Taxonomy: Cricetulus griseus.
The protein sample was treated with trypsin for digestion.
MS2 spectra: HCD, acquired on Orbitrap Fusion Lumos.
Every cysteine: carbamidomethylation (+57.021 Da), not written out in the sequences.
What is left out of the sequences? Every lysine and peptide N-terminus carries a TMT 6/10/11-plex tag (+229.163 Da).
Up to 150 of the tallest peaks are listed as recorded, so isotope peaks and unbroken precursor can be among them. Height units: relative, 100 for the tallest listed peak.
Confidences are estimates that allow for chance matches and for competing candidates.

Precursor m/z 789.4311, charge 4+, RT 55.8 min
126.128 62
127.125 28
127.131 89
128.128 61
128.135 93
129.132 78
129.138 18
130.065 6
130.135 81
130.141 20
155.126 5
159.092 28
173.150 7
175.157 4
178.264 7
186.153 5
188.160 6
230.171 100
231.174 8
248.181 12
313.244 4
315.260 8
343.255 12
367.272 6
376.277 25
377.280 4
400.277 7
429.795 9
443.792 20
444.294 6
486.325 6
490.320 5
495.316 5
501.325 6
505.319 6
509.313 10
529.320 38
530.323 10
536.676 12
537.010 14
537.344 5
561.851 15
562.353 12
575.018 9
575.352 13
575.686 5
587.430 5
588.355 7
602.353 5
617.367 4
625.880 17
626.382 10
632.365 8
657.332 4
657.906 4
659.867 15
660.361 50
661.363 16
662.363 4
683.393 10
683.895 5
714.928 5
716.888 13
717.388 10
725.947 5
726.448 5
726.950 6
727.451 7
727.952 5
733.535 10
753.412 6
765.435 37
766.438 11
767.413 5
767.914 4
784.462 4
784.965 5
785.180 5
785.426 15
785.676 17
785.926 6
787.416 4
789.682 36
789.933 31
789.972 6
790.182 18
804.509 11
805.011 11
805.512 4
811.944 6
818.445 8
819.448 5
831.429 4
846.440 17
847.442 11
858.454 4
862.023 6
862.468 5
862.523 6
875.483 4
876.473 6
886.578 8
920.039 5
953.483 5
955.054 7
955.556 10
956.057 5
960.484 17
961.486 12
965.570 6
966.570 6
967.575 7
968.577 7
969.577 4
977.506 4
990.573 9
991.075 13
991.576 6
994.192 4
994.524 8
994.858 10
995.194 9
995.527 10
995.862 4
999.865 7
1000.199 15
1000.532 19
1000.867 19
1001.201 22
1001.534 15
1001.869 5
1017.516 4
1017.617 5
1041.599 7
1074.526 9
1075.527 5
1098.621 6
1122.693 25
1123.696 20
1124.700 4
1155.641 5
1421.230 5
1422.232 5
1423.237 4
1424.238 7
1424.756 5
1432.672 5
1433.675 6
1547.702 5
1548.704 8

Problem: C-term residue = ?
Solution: Lysine, K.

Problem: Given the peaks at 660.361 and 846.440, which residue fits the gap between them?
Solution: Between the peaks lies a gap of 186.079, matching tryptophan (W), for which the residue mass is 186.079.

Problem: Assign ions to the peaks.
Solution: y1 = 376.28, y2 = 733.54, y2 2+ = 367.27, y5 = 1122.69, y5 2+ = 561.85, y6 2+ = 625.88, y7 2+ = 804.51, y7 3+ = 536.68, y8 2+ = 862.02, y8 3+ = 575.02, y10 2+ = 955.05, y11 2+ = 990.57, b1 = 343.26, b2 = 400.28, b3 = 529.32, b4 = 660.36, b5 = 846.44, b6 = 960.48, b7 = 1074.53, b11 = 1432.67, b12 = 1547.70, y6-NH3 2+ = 617.37, a1 = 315.26, a3 = 501.33, a4 = 632.37, a5 = 818.45, precursor-NH3 4+ = 785.18, W immonium = 159.09, intact tag = 230.17, reporter = 126.13, reporter = 127.13, reporter = 127.13, reporter = 128.13, reporter = 128.14, reporter = 129.13, reporter = 129.14, reporter = 130.14, reporter = 130.14, intact tag iso1 = 231.17, y1 iso1 = 377.28, b3 iso1 = 530.32, y7 3+ iso1 = 537.01, y7 3+ iso2 = 537.34, y5 2+ iso1 = 562.35, y8 3+ iso1 = 575.35, y8 3+ iso2 = 575.69, y6 2+ iso1 = 626.38, b4 iso1 = 661.36, b4 iso2 = 662.36, precursor-NH3 4+ iso1 = 785.43, precursor-NH3 4+ iso2 = 785.68, precursor-NH3 4+ iso3 = 785.93, y7 2+ iso1 = 805.01, y7 2+ iso2 = 805.51, a5 iso1 = 819.45, b5 iso1 = 847.44, y8 2+ iso1 = 862.52, y10 2+ iso1 = 955.56, y10 2+ iso2 = 956.06, b6 iso1 = 961.49, y11 2+ iso1 = 991.08, y11 2+ iso2 = 991.58, b7 iso1 = 1075.53, y5 iso1 = 1123.70, y5 iso2 = 1124.70, b11 iso1 = 1433.68, b12 iso1 = 1548.70

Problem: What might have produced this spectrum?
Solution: LGEMWNNTAADDKQPYEKK [0.99]

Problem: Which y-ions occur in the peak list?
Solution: y1, y2, y5, y6, y7, y8, y10 and y11.

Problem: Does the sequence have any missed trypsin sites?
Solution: Missed after K13 and K18; count 2.